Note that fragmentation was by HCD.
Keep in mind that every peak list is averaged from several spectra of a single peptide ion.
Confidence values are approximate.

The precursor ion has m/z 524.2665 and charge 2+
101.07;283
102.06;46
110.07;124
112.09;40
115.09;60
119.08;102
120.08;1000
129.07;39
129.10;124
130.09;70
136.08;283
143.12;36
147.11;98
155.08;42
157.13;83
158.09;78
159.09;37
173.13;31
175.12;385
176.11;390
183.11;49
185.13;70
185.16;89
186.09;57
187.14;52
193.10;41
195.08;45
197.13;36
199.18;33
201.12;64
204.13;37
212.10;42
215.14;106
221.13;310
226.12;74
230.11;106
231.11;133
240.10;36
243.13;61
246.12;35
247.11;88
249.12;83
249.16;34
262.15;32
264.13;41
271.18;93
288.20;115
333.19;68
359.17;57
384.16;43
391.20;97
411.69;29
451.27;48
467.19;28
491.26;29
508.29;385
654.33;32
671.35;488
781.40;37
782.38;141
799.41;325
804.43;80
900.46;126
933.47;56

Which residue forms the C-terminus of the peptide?
That is arginine (R).

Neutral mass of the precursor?
1046.518 Da, from (m/z − 1.00728) × 2.

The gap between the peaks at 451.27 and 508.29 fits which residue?
For a gap of 57.02, the match is glycine (G), with residue mass 57.02.

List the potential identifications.
  FTQYGYLR - 0.99

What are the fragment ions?
101.07,imm Q
112.09,imm R-NH3
120.08,imm F
136.08,imm Y
158.09,y1-NH3+
175.12,y1+
212.10,int TQ-H2O
221.13,a2+
230.11,int TQ
231.11,b2-H2O+
249.12,b2+
271.18,y2-NH3+
288.20,y2+
359.17,b3-H2O+
384.16,int YGY
451.27,y3+
491.26,y4-NH3+
508.29,y4+
654.33,y5-NH3+
671.35,y5+
782.38,y6-NH3+
799.41,y6+
900.46,y7+